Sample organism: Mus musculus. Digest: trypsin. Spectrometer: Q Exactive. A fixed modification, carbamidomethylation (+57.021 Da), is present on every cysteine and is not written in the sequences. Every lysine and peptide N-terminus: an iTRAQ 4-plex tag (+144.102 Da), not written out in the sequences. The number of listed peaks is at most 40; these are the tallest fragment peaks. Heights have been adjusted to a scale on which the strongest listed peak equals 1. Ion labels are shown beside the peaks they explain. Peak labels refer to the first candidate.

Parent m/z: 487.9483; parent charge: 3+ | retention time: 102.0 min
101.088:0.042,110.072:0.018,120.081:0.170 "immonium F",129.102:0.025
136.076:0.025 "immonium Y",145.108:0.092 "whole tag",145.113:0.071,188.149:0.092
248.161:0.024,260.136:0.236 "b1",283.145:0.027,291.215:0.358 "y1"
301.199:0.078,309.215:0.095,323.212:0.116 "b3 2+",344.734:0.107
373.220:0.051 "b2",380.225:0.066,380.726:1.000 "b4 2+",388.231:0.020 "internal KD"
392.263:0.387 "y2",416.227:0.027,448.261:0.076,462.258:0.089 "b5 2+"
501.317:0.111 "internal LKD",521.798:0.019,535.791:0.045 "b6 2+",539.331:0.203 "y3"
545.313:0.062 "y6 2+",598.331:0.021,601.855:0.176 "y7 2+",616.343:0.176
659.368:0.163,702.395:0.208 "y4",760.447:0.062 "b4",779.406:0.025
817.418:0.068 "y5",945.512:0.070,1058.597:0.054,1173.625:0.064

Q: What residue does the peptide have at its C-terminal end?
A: Lysine, K.

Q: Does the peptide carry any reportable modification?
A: None to report.

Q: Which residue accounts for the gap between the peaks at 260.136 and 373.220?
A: For a gap of 113.084, the match is leucine or isoleucine (L/I), with residue mass 113.084.

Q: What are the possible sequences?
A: DLKDYFTK (0.99)

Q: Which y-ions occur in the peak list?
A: y1, y2, y3, y4, y5, y6 and y7.

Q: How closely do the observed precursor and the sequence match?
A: The m/z should be 487.9486 in theory, so the error is -0.7 ppm.

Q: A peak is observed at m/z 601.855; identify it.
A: m/z 601.855 is labelled y7 2+, which refers to the last 7 residues (LKDYFTK), charge 2+.